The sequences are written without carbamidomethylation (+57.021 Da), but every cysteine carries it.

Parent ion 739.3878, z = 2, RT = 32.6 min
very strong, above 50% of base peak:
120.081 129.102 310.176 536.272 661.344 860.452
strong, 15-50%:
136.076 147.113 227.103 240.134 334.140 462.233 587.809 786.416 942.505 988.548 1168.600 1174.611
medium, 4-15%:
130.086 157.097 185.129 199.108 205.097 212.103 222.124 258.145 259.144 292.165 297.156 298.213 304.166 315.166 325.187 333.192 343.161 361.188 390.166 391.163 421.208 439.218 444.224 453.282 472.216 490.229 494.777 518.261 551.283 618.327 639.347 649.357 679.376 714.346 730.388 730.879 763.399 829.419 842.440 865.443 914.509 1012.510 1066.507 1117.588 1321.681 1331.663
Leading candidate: GVFGEKPNLPEYK (0.99)
Chemical formula: C69H104N16O20; Error: -0.2 ppm; Bonds covered: 11 of 12; Neutral mass: 1476.761 Da; Stretches of unproven order: G1-V2
Annotated peaks: imm(F) (120.081); a2 (129.102); y1-NH3 (130.086); imm(Y) (136.076); y1 (147.113); b2 (157.097); internal PE-CO (199.108); internal FG (205.097); internal PN (212.103); internal PE (227.103); internal EK-H2O (240.134); internal EK (258.145); y2-H2O (292.165); internal GEK-H2O (297.156); b3 (304.166); y2 (310.176); internal GEK (315.166); internal PNL (325.187); a4 (333.192); internal FGE (334.140); b4 (361.188); internal PEY (390.166); y3-H2O (421.208); y3 (439.218); internal KPNL (453.282); a5 (462.233); b5-H2O (472.216); b5 (490.229); y8^2 (494.777); y4-H2O (518.261); y4 (536.272); internal PNLPE (551.283); y10^2 (587.809); b6 (618.327); y5 (649.357); y11^2 (661.344); internal PNLPEY (714.346); prec-H2O^2 (730.388); prec-NH3^2 (730.879); y6 (763.399); b8 (829.419); y7-H2O (842.440); y7 (860.452); a9 (914.509); b9 (942.505); y8 (988.548); y9 (1117.588); b11 (1168.600); y10 (1174.611); y11 (1321.681); b12 (1331.663)

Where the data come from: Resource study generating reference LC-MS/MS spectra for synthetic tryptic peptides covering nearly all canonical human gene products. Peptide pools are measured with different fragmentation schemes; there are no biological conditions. Experimental condition: run type: standard. The data were collected using HCD fragmentation. No biological sample was used; the peptides were synthesised.